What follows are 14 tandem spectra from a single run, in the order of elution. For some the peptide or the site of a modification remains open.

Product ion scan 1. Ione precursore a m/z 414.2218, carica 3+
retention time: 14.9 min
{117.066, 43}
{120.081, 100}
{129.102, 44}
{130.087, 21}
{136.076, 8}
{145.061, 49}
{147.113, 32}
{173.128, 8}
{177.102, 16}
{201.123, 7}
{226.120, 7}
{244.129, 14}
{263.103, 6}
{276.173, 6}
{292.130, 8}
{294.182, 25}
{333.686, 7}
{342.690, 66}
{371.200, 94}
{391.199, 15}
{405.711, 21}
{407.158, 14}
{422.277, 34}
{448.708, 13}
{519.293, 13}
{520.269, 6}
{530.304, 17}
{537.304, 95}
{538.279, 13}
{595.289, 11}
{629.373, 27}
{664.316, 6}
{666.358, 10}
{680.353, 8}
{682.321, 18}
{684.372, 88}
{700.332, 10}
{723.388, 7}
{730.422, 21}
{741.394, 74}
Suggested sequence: NRHEMLDVVK
ID confidence: very low
Other possibilities: nothing close
Identified fragments: 129.102 y1-H2O, 130.087 y1-NH3, 147.113 y1, 173.128 y3²⁺, 391.199 b6²⁺, 448.708 b7²⁺

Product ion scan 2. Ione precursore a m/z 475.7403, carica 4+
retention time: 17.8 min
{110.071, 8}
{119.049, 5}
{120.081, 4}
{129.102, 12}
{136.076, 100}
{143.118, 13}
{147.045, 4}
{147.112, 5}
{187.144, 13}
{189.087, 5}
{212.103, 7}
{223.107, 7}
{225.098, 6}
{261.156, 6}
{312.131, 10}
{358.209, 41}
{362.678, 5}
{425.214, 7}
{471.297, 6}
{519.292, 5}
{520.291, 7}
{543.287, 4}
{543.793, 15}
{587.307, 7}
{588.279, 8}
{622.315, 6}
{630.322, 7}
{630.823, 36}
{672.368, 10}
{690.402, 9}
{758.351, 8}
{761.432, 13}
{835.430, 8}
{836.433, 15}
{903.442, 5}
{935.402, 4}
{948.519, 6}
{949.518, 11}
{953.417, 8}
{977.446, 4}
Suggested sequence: no peptide assigned

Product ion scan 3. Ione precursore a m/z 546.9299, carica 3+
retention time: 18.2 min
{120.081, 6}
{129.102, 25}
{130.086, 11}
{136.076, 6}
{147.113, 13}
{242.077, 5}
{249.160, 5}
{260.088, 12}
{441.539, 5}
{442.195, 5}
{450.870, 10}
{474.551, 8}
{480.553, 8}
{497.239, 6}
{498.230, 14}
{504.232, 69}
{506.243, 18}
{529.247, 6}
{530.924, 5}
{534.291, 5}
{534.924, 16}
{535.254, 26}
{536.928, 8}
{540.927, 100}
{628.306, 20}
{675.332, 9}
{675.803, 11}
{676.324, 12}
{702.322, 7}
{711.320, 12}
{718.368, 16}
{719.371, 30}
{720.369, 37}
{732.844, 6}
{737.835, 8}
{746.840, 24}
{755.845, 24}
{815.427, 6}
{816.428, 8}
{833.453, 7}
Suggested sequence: none found

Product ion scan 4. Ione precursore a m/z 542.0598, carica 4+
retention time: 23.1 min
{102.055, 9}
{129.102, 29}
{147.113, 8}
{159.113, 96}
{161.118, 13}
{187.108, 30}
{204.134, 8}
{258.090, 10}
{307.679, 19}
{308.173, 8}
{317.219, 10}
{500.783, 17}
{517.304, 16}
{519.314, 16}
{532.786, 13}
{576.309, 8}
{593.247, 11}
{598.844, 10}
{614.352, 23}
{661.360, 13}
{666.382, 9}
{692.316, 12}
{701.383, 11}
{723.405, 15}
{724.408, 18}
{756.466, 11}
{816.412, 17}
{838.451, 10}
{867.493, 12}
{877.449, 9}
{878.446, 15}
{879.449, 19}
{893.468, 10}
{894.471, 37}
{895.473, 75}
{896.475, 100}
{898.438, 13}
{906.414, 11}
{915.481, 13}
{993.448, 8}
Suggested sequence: none found

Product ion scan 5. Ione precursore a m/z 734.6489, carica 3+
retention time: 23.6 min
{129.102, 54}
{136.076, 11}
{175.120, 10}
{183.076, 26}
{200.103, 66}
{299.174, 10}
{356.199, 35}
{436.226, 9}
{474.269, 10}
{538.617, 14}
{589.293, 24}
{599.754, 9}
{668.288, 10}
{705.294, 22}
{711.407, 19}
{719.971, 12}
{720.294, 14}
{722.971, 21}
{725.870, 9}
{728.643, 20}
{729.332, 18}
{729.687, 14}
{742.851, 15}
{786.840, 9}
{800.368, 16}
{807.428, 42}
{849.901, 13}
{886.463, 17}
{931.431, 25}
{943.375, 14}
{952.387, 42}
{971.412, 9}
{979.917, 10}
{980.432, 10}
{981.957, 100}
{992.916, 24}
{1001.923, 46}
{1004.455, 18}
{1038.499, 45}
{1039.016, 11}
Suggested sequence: AQVSEDTKVSDWNDDEIGR with a calcium ion in place of two protons (+37.947 Da); the site is not settled
ID confidence: low
Other possibilities: nothing close
Identified fragments: 175.120 y1, 183.076 b2-NH3, 200.103 b2, 299.174 b3, 474.269 y4, 589.293 y5, 599.754 b11²⁺, 668.288 y17³⁺, 728.643 p-H2O³⁺, 786.840 y13²⁺, 800.368 y7-H2O, 943.375 y16-H2O²⁺, 952.387 y16²⁺, 992.916 y17-H2O²⁺, 1001.923 y17²⁺, 1004.455 y8

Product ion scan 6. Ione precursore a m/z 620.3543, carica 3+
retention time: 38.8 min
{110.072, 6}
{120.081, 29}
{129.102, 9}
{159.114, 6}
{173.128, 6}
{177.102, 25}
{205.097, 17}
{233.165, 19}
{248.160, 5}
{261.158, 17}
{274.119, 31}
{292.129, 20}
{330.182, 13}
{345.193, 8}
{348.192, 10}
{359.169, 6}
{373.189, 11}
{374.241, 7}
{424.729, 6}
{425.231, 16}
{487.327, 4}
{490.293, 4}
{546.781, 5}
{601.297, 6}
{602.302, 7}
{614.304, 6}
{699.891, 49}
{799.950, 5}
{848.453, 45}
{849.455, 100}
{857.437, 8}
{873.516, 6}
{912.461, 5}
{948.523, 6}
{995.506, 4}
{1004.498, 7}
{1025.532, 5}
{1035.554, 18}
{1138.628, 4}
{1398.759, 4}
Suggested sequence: LFSIPGDKQWTVILNK
ID confidence: high
Other possibilities: nothing close
Identified fragments: 120.081 immonium F, 129.102 y1-H2O, 233.165 a2, 261.158 b2, 330.182 b3-H2O, 348.192 b3, 374.241 y3, 487.327 y4, 699.891 y12²⁺, 799.950 b14²⁺, 848.453 b15-NH3²⁺, 873.516 y7, 1398.759 y12

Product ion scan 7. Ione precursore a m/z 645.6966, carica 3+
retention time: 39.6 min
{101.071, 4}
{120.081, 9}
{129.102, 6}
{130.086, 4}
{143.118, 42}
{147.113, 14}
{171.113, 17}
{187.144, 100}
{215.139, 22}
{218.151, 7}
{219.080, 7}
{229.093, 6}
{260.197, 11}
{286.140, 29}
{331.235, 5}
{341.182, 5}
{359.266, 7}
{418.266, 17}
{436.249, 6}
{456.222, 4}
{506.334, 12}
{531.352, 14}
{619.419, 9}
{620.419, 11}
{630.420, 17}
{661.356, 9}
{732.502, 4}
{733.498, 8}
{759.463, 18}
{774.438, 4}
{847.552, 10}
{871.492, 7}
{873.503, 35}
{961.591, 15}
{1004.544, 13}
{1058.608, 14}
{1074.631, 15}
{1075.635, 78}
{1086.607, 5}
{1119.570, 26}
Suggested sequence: VAFEKEVLFPIAGLDASK as its M+1 isotope
ID confidence: moderate
Other possibilities: IDKNKLYSLEEASALIK - very low
Another sequence also explains some of the peaks.
Identified fragments (first sequence): 120.081 immonium F, 129.102 y1-H2O, 130.086 y1-NH3, 143.118 a2, 147.113 y1, 171.113 b2, 436.249 y9²⁺, 661.356 y7, 774.438 y8, 871.492 y9

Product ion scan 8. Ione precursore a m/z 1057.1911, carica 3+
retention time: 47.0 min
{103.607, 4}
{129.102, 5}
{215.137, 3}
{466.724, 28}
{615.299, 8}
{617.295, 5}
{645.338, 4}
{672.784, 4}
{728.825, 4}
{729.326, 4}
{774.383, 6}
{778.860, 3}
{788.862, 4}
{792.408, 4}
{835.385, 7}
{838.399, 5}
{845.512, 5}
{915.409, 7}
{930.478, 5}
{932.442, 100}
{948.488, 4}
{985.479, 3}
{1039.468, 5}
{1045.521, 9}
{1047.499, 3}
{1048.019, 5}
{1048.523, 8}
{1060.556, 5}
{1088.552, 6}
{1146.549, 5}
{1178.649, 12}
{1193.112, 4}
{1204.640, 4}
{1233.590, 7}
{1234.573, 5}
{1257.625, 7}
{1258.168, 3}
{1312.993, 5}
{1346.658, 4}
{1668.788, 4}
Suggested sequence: TISLETFGVDGTNTASVELSTLPPMNFNGR as its M+1 isotope
ID confidence: high
Other possibilities: TISLETFGVDGTN(+0.98)TASVELSTLPPMNFNGR - very low
The extra dalton could be deamidation or an isotope peak.
Identified fragments (first sequence): 215.137 b2, 466.724 y8²⁺, 617.295 y11²⁺, 645.338 b6, 774.383 b7-H2O, 792.408 b7, 835.385 y7, 915.409 y8-NH3, 930.478 b9-H2O, 932.442 y8, 948.488 b9, 1045.521 y9, 1146.549 y10, 1233.590 y11, 1346.658 y12

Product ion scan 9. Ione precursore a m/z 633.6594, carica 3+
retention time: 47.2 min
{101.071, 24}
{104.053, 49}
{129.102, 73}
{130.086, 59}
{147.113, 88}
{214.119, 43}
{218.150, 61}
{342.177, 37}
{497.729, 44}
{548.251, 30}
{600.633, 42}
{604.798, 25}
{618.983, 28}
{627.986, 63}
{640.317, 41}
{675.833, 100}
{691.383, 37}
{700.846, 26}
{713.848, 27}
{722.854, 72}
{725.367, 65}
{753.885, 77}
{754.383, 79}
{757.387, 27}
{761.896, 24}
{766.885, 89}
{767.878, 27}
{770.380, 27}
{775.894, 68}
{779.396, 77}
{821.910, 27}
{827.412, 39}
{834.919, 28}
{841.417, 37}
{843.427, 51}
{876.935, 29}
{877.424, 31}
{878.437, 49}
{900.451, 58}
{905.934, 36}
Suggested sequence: VNQIGTLTETIAAVTMAK and a calcium ion in place of two protons (+37.947 Da), position not fixed by the fragments
ID confidence: low
Other possibilities: nothing close
Identified fragments: 101.071 immonium Q, 104.053 immonium M, 129.102 y1-H2O, 130.086 y1-NH3, 147.113 y1, 214.119 b2, 218.150 y2, 342.177 b3, 600.633 y17³⁺, 627.986 p-NH3³⁺, 691.383 y7, 713.848 y14-H2O²⁺, 722.854 y14²⁺, 779.396 y15²⁺, 834.919 y16-NH3²⁺, 843.427 y16²⁺, 900.451 y17²⁺

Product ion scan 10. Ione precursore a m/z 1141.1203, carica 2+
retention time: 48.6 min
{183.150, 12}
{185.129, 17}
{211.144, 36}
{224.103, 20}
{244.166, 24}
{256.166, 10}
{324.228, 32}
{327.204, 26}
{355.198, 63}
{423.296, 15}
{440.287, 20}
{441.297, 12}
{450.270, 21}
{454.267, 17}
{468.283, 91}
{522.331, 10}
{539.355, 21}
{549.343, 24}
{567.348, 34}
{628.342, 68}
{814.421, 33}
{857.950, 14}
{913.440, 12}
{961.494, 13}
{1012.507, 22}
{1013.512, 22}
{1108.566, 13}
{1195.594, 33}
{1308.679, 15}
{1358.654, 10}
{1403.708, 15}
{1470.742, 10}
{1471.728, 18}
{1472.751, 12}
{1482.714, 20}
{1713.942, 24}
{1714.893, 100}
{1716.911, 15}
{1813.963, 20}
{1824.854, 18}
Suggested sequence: GSPLIVPTLYN(+0.98)IGYSSFNIPK
ID confidence: high
Other possibilities: nothing close
Identified fragments: 183.150 internal-PL-CO, 211.144 internal-PL, 224.103 b3-H2O, 244.166 y2, 324.228 internal-PLI, 327.204 a4, 355.198 b4, 423.296 internal-PLIV, 440.287 a5, 450.270 b5-H2O, 454.267 y4-NH3, 468.283 b5, 539.355 a6, 549.343 b6-H2O, 567.348 b6, 857.950 y15²⁺, 1012.507 y9, 1013.512 y9 13C, 1108.566 y10-NH3, 1403.708 y12, 1472.751 b14-NH3, 1714.893 y15, 1813.963 y16

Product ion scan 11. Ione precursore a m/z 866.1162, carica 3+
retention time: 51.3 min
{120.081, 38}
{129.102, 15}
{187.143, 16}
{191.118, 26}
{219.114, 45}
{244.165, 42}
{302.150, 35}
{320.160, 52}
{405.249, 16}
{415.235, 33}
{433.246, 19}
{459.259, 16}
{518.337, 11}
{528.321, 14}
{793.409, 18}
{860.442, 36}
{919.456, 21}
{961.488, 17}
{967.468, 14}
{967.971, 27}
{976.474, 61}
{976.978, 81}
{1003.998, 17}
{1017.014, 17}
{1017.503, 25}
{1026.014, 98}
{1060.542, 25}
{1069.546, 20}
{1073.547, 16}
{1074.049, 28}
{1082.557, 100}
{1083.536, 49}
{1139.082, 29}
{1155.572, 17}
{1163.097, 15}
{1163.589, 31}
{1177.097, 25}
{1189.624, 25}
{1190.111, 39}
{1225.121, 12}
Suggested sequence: FATILVNSSLANAIVANIATDNTPK and a calcium ion in place of two protons (+37.947 Da), position not fixed by the fragments
ID confidence: low
Other possibilities: nothing close
Identified fragments: 120.081 immonium F, 129.102 y1-H2O, 191.118 a2, 219.114 b2, 244.165 y2, 302.150 b3-H2O, 320.160 b3, 405.249 a4, 415.235 b4-H2O, 433.246 b4, 459.259 y4, 528.321 b5-H2O, 860.442 p-NH3³⁺, 919.456 y18²⁺, 967.468 y19-H2O²⁺, 967.971 y19-NH3²⁺, 976.474 y19²⁺, 976.978 y19²⁺ 13C, 1017.014 y20-H2O²⁺, 1017.503 y20-NH3²⁺, 1026.014 y20²⁺, 1073.547 y21-H2O²⁺, 1074.049 y21-NH3²⁺, 1082.557 y21²⁺, 1139.082 y22²⁺, 1189.624 y23²⁺, 1225.121 y24²⁺

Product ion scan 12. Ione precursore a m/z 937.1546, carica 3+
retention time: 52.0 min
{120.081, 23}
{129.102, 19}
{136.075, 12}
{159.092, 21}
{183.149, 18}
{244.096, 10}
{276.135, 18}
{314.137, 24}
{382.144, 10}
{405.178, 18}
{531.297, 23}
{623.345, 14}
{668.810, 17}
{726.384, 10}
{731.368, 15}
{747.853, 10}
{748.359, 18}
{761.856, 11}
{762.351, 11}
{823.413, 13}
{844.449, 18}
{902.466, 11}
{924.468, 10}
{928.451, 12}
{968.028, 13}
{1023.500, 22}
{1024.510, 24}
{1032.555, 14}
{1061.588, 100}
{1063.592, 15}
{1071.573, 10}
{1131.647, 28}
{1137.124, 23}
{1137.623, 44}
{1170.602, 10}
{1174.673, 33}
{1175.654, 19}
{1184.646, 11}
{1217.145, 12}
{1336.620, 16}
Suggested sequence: FQEVKNNYPTDWLLPVELYELAK
ID confidence: high
Other possibilities: nothing close
Identified fragments: 120.081 immonium F, 129.102 y1-H2O, 136.075 immonium Y, 159.092 immonium W, 276.135 b2, 314.137 internal-PTD, 405.178 b3, 531.297 y9²⁺, 623.345 y5, 668.810 b11²⁺, 726.384 internal-PTDWLL, 731.368 internal-PVELYE, 761.856 b12²⁺, 762.351 b12²⁺ 13C, 1023.500 b8, 1024.510 b8 13C, 1032.555 y17²⁺, 1061.588 y9, 1174.673 y10, 1336.620 b11

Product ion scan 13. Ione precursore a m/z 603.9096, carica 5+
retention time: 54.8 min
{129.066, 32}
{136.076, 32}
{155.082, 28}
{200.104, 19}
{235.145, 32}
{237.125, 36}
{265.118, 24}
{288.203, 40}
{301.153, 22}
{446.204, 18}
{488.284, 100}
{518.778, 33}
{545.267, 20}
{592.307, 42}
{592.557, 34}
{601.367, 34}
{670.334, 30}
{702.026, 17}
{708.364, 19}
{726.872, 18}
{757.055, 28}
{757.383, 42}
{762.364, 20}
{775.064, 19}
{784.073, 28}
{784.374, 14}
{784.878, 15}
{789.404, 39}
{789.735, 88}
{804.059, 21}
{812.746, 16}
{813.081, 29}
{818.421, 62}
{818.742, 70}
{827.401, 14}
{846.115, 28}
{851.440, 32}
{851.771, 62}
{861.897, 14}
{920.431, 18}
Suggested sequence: AGATYVSPFIGRLDDISTDGLNLIAEIR with a calcium ion in place of two protons (+37.947 Da); the site is not settled
ID confidence: low
Other possibilities: nothing close
Identified fragments: 129.066 b2, 136.076 immonium Y, 200.104 b3, 237.125 internal-TY-CO, 265.118 internal-TY, 288.203 y2, 301.153 b4, 446.204 b5-H2O, 488.284 y4, 545.267 b6-H2O, 601.367 y5, 670.334 y12²⁺, 726.872 y13²⁺, 757.055 y20³⁺, 757.383 y20³⁺ 13C, 784.374 y14²⁺, 784.878 y14²⁺ 13C, 789.404 y21³⁺, 789.735 y21³⁺ 13C, 818.421 y22³⁺, 851.440 y23³⁺, 851.771 y23³⁺ 13C

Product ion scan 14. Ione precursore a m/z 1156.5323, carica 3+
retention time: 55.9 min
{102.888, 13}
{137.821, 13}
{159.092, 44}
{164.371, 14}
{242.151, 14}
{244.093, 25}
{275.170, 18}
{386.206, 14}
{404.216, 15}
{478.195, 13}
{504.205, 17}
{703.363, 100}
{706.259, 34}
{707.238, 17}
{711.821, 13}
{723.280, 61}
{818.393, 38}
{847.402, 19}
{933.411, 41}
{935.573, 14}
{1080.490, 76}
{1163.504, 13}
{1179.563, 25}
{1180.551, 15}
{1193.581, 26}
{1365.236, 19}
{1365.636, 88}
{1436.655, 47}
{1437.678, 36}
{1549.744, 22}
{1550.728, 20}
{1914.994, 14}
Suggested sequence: SFNENMPYNEFLTW(+15.99)QLAGDLFDDPTTEQK as its M+1 isotope
ID confidence: high
Other possibilities: nothing close
Identified fragments: 159.092 immonium W, 242.151 internal-QL, 244.093 internal-NE, 275.170 y2, 386.206 y3-H2O, 404.216 y3, 478.195 b4, 703.363 y6, 706.259 b6-NH3, 723.280 b6, 818.393 y7, 933.411 y8, 1080.490 y9, 1193.581 y10, 1365.636 y12, 1436.655 y13, 1549.744 y14

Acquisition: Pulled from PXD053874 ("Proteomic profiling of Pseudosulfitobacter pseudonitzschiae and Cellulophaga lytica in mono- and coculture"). The study covers Cellulophaga lytica and Pseudosulfitobacter pseudonitzschiae. Experimental condition: material: cells from agar colonies; medium: RMAR agar (1.2% agar). Digestion protease: trypsin. Acquisition details: instrument Orbitrap Exploris 480, fragmentation HCD.